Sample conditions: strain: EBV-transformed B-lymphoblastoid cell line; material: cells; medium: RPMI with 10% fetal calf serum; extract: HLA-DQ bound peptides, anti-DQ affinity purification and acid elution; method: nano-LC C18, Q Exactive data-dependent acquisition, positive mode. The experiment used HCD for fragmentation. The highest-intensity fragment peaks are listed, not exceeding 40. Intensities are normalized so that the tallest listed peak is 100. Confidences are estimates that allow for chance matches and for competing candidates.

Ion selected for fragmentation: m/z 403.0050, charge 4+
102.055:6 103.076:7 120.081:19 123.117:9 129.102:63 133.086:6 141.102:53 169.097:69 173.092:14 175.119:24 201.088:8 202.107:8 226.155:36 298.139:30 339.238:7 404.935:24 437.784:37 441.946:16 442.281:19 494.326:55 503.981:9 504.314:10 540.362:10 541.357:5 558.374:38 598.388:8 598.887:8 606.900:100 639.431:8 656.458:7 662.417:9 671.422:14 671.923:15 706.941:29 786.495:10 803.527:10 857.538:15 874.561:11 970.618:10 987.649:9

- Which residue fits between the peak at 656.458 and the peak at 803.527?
  Observed 147.069, residue mass 147.068, matched to phenylalanine (F).

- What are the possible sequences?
  VPAEPKLAFVIRIR
Match confidence: firm, 99%
Other candidates: none close

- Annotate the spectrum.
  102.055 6 imm E
103.076 7 unknown
120.081 19 imm F
123.117 9 unknown
129.102 63 unknown
133.086 6 unknown
141.102 53 int(PA-CO)
169.097 69 int(PA)
173.092 14 int(AE-CO)
175.119 24 y1+
201.088 8 int(AE)
202.107 8 unknown
226.155 36 int(PK)
298.139 30 int(PAE)
339.238 7 int(PKL)
404.935 24 y10+++
437.784 37 y7++
441.946 16 unknown
442.281 19 unknown
494.326 55 y8++
503.981 9 y13+++
504.314 10 y13+++ 13C
540.362 10 y4-NH3+
541.357 5 unknown
558.374 38 y9++
598.388 8 y10-NH3++
598.887 8 y10-NH3++ 13C
606.900 100 y10++
639.431 8 y5-NH3+
656.458 7 y5+
662.417 9 y11-H2O++
671.422 14 y11++
671.923 15 y11++ 13C
706.941 29 y12++
786.495 10 y6-NH3+
803.527 10 y6+
857.538 15 y7-NH3+
874.561 11 y7+
970.618 10 y8-NH3+
987.649 9 y8+

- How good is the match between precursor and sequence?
  Calculated m/z: 403.0042; error: +2.1 ppm.